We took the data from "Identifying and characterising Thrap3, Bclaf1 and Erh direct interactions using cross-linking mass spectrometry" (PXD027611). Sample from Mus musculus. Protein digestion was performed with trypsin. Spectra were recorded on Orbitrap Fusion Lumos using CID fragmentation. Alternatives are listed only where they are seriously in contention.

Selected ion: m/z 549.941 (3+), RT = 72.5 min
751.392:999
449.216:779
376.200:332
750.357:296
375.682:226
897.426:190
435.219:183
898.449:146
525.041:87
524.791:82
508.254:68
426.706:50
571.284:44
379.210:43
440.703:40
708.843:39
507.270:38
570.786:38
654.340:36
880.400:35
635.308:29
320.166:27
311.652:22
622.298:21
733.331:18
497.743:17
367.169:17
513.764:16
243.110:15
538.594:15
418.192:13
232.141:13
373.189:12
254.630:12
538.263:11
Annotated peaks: 232.14 [y2 +GR]; 379.21 [y3 +F]; 507.27 [y4 +Q]; 654.34 [y5 +F]; 751.39 [y6 +P]; 376.20 [y6^2+]; 513.76 [y8^2+ +QF]; 570.79 [y9^2+ +N]; 508.25 [b6]; 622.30 [b7 +N]; 750.36 [b8 +Q]; 897.43 [b9 +F]; 733.33 [b8-NH3]; 880.40 [b9-NH3]; 243.11 [int QN]; 373.19 [int QFP]; 571.28 [y9^2+ M+1]
Candidate: PAGGPQNQFPFQFGR (confident, 99%)
Modifications: none
Chemical formula: C76H106N22O20
Calculated mass: 1646.7954 Da
Share of listed intensity explained: 55%
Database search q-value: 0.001
Source protein: AT-rich interactive domain-containing protein 1A (Arid1a, A2BH40)
Position in protein: 1448-1462
Organism: Mus musculus